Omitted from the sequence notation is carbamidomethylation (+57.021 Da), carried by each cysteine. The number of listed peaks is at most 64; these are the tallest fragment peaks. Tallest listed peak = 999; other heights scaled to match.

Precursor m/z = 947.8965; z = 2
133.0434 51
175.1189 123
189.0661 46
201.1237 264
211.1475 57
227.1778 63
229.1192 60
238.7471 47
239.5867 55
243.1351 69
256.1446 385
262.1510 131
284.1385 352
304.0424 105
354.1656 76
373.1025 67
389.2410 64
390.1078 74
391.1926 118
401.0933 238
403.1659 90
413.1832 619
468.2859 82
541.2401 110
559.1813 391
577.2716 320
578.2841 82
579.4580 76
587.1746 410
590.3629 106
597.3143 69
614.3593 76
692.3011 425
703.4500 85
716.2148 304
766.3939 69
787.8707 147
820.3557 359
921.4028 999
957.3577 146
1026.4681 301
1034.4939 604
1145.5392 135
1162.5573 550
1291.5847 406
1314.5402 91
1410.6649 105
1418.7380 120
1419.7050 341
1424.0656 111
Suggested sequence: CCPWEQLTQDWESR 0.99
Modifications: only the fixed ones
Mass error: +0.5 ppm
Bond coverage: 11 of 13
Organism: Homo sapiens
Order not fixed by the main ion series: P3-W4
Explained peaks: 175.12 -> y(1); 262.15 -> y(2); 391.19 -> y(3); 577.27 -> y(4); 692.30 -> y(5); 820.36 -> y(6); 921.40 -> y(7); 1034.49 -> y(8); 1162.56 -> y(9); 1291.58 -> y(10); 787.87 -> y(12)++; 1145.54 -> y(9)-NH3; 957.36 -> b(7)-NH3; 133.04 -> a(1); 256.14 -> internal PW-CO; 284.14 -> internal PW; 413.18 -> internal PWE; 541.24 -> internal PWEQ

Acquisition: Sample organism: Homo sapiens. Fragmentation technique: HCD.